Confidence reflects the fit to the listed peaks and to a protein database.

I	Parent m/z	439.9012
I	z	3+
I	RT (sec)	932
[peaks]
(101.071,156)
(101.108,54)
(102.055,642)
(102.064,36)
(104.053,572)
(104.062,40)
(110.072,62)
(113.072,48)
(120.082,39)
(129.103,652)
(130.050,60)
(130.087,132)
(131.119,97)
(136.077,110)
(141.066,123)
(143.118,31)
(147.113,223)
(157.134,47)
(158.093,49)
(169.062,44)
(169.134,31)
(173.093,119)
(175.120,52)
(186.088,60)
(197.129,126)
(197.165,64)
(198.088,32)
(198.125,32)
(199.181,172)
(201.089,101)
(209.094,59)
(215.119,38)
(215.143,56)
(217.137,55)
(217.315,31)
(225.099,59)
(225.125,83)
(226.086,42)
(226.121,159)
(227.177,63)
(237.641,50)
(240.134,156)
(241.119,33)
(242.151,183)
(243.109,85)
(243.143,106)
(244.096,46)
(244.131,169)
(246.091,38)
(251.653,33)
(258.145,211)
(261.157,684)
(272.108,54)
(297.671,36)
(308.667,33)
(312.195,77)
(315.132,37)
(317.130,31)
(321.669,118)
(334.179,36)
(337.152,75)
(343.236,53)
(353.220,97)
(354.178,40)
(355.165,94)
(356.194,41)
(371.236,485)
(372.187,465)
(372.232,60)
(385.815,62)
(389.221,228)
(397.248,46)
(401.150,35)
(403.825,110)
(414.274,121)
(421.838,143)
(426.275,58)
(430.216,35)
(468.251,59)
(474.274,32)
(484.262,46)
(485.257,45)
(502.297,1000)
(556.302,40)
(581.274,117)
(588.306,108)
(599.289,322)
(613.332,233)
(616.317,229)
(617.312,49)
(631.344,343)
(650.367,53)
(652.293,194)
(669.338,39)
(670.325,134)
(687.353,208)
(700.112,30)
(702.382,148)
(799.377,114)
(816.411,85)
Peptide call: KELMNAELQNK (almost certain)
Molecular formula: C55H96N16O19S
Monoisotopic mass: 1316.6758 Da
Precursor error: +4.5 ppm
Matched intensity: 69%
Source protein: Lon protease homolog, mitochondrial (PIM1, P36775)
Protein positions: 478-488
Organism: Saccharomyces cerevisiae
Precursor neutral mass: 1316.682 Da
Residues the ladder does not order: K1-E2
Peak identities:
147.113 y1
261.157 y2
389.221 y3
502.297 y4
251.653 y4++
631.344 y5
702.382 y6
816.411 y7
258.145 b2
371.236 b3
616.317 b5
687.353 b6
129.103 y1-H2O
130.087 y1-NH3
244.131 y2-NH3
372.187 y3-NH3
243.143 y4-NH3++
613.332 y5-H2O
240.134 b2-H2O
241.119 b2-NH3
353.220 b3-H2O
484.262 b4-H2O
599.289 b5-NH3
669.338 b6-H2O
670.325 b6-NH3
799.377 b7-NH3
101.108 a1
343.236 a3
158.093 internal NA-CO
173.093 internal AE-CO
186.088 internal NA
201.089 internal AE
242.151 internal LQ
243.109 internal QN
246.091 internal MN
315.132 internal NAE
317.130 internal MNA
356.194 internal LQN
430.216 internal LMNA
101.071 imm Q
102.055 imm E
104.053 imm M

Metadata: Sample organism: Saccharomyces cerevisiae. The sample: material: mitochondria; genotype: wild type; method: Orbitrap Exploris 480, DDA positive mode. Cleaved with trypsin. The spectra were recorded with HCD fragmentation.